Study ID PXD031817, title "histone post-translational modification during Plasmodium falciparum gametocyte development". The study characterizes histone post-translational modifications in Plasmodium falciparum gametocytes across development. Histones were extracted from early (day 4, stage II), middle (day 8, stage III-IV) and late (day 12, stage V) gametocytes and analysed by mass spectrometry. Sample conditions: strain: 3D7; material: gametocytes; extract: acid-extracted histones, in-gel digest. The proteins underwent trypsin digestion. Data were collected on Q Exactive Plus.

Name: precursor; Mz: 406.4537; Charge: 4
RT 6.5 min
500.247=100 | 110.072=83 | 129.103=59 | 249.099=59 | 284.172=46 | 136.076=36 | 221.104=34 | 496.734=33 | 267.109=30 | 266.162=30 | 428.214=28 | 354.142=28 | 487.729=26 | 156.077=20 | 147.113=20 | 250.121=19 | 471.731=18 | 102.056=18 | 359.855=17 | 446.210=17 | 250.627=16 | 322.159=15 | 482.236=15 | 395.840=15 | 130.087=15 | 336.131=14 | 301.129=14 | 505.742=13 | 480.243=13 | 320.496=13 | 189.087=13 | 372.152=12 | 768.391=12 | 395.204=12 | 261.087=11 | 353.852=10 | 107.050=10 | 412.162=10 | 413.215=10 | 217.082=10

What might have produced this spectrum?
EHYHKVDTISEHK (very high)

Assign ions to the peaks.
{"102.056": "a1+", "110.072": "Imm-H", "129.103": "y1-H2O+", "130.087": "y1-NH3+", "136.076": "Imm-Y", "147.113": "y1+", "189.087": "DT-CO internal", "217.082": "DT internal", "249.099": "b2-H2O+", "250.627": "y4++", "266.162": "y2-H2O+", "267.109": "b2+", "284.172": "y2+", "301.129": "HY internal", "336.131": "SEH-H2O internal", "354.142": "SEH internal", "395.204": "y3-H2O+", "412.162": "b3-H2O+", "413.215": "y3+", "446.210": "b7-H2O++", "482.236": "y4-H2O+", "496.734": "b8-H2O++", "500.247": "y4+", "505.742": "b8++"}

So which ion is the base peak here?
Ion y4+ is the peak at m/z 500.247: the last 4 residues (SEHK), charge 1+.